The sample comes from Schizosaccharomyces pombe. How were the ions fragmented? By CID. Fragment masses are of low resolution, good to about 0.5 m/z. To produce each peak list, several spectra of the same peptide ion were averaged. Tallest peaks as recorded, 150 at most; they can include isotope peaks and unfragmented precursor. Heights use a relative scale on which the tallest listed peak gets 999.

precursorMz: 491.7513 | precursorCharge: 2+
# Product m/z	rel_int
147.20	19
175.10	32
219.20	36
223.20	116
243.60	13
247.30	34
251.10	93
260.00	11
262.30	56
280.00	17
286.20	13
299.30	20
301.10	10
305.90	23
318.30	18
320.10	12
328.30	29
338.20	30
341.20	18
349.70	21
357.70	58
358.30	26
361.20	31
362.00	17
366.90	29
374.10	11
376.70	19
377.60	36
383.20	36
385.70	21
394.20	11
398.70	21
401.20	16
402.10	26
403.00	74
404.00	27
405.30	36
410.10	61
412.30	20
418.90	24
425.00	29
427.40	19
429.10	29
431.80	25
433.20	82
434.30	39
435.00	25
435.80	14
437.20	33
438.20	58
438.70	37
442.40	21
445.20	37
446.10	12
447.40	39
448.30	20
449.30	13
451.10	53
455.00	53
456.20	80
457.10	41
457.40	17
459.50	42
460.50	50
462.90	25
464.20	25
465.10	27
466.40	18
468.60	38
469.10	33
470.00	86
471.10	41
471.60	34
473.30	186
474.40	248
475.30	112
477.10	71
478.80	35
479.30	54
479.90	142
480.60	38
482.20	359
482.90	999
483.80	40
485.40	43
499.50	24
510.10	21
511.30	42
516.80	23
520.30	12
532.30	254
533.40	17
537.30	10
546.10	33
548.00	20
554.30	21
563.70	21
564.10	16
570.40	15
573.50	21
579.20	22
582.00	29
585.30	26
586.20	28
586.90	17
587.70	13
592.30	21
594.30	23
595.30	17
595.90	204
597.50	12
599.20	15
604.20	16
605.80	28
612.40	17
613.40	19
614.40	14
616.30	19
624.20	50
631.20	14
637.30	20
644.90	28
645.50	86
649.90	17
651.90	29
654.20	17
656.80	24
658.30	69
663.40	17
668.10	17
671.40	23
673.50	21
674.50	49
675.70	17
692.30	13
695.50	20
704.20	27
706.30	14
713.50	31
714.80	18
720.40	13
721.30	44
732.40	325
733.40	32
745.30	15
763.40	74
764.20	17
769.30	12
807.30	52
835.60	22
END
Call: SYSIGNVSR [very strong, 99%]
Calculated monoisotopic mass: 981.4880 Da
Explained intensity: 32%
Protein's organism: Schizosaccharomyces pombe
Residues the ladder does not order: S1-Y2
Fragment annotation: precursor-H2O++ (482.90) | y7 (732.40) | y5 (532.30) | a2 (223.20) | y4 (475.30) | b2 (251.10) | y6 (645.50) | b4-H2O (433.20) | b7 (721.30) | y1 (175.10) | y7 isotope (733.40) | y3 (361.20) | b3 (338.20) | y5 isotope (533.40)